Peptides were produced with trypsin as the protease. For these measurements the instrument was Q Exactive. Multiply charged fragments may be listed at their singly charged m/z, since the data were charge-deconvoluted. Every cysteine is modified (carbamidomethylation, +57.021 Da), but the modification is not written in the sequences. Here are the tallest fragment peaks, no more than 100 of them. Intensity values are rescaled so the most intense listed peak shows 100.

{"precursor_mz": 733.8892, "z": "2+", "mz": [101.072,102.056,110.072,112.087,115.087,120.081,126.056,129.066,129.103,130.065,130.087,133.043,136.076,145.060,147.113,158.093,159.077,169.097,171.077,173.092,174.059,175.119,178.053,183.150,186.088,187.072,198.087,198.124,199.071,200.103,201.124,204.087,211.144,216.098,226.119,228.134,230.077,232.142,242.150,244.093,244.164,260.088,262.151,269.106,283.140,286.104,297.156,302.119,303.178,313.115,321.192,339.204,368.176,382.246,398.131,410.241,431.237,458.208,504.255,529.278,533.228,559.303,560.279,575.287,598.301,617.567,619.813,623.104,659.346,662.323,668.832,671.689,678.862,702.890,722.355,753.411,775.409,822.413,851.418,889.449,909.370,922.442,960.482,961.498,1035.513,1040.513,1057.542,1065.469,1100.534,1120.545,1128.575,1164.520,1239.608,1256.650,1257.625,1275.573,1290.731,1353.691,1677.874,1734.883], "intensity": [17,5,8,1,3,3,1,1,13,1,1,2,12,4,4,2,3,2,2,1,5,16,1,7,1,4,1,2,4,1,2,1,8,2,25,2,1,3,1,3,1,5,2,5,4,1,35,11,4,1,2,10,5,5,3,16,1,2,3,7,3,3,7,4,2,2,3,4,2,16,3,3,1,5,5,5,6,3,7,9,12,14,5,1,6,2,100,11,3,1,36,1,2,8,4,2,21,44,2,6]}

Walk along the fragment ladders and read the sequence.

Neutral precursor mass: 1465.764 Da, from m/z 733.8892 at charge 2+.

Reading from the C-terminal end, the y series starts at water plus a proton (19.018):
y1 175.119: +156.101 = R
y? 504.255: +329.136 = a gap that this step does not resolve
y? 575.287: +71.032 = A
y? 662.323: +87.036 = S
y? 775.409: +113.086 = L/I
y? 889.449: +114.040 = N
y? 960.482: +71.033 = A
y? 1057.542: +97.060 = P
y? 1128.575: +71.033 = A
y? 1256.650: +128.075 = Q
y? 1353.691: +97.041 = P
Mass difference, last y ion to MH+: 113.08 = L/I

Reading the b ions from the N-terminus, with a proton (1.007) as the start:
b2 211.144: +210.137 = possibly L/I + P
b3 339.204: +128.060 = Q
b4 410.241: +71.037 = A

So far the sequence reads LPQAPANLSA{329.136}R, with masses in place of the unread parts. L stands for leucine or isoleucine, which have the same mass.

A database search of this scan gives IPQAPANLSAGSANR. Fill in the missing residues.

329.136 Da is GSAN, whose residues add up to 329.134.
Total: 1465.764 Da calculated, 1465.764 Da from the precursor.

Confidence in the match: high
What each peak is: y1 175.119 | y5 504.255 | y6 575.287 | y7 662.323 | y8 775.409 | y9 889.449 | y10 960.482 | y11 1057.542 | y11++ 529.278 | y12 1128.575 | y13 1256.650 | y14 1353.691 | b2 211.144 | b3 339.204 | b4 410.241 | y1-NH3 158.093 | y11-NH3 1040.513 | y13-NH3 1239.608 | y13-H2O++ 619.813 | y14-NH3++ 668.832 | b3-H2O 321.192 | a2 183.150 | a4 382.246 | int(AG) 129.066 | int(GS) 145.060 | int(SA) 159.077 | int(AP) 169.097 | int(AN) 186.088 | int(SAG-H2O) 198.087 | int(PQ-CO) 198.124 | int(QA) 200.103 | int(LS) 201.124 | int(SAG) 216.098 | int(PQ) 226.119 | int(NL) 228.134 | int(PAN) 283.140 | int(PQA) 297.156 | imm(Q) 101.072 | imm(R-NH3) 112.087